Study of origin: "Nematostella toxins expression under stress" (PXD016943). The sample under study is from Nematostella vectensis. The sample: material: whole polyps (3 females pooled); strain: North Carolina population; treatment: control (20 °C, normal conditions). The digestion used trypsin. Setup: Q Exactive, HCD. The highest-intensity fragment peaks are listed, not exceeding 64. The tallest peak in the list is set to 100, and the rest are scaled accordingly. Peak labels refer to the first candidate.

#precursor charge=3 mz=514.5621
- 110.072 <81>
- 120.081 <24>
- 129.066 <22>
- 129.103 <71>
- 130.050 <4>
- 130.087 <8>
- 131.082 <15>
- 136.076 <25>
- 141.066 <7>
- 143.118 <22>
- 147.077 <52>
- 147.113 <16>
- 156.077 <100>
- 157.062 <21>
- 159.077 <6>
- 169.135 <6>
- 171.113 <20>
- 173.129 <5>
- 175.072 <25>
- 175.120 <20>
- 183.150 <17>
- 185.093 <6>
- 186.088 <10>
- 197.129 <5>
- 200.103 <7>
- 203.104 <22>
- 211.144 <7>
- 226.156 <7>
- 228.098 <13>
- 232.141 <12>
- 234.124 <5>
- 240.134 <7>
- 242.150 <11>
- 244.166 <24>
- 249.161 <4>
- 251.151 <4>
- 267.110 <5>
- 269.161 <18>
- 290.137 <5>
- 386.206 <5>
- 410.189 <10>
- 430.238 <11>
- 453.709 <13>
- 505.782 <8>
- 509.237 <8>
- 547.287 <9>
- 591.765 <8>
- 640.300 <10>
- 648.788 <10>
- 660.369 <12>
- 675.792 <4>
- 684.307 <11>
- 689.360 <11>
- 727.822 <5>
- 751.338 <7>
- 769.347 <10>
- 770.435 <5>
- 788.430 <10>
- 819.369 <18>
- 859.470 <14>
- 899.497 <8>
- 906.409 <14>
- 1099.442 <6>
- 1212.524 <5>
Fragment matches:
156.08 y1 +H
269.16 y2 +L
769.35 y6
906.41 y7 +H
453.71 y7++
591.77 y9++ +FE
648.79 y10++ +N
684.31 y11++ +A
727.82 y12++ +S
175.07 b2 +SS
251.15 y2-H2O
509.24 y4-NH3
751.34 y6-H2O
675.79 y11-NH3++
157.06 b2-H2O
228.10 b3-H2O
147.08 a2
131.08 int. SA-CO
141.07 int. SA-H2O
159.08 int. SA
186.09 int. AN
267.11 int. EH
110.07 imm. H
120.08 imm. F
Likeliest peptide: SSANFEHENQELH, 99%
PTMs: none
Chemical formula: C64H92N20O25
Precursor mass error: +6.6 ppm
Matched intensity: 49%
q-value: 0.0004
Protein match: CEP250 coiled coil domain-containing protein (NEMVEDRAFT_v1g165346, A7S1K9)
Protein positions: 412-424
Measured neutral mass: 1540.664 Da
Stretches of unproven order: F5-E6, E8-E11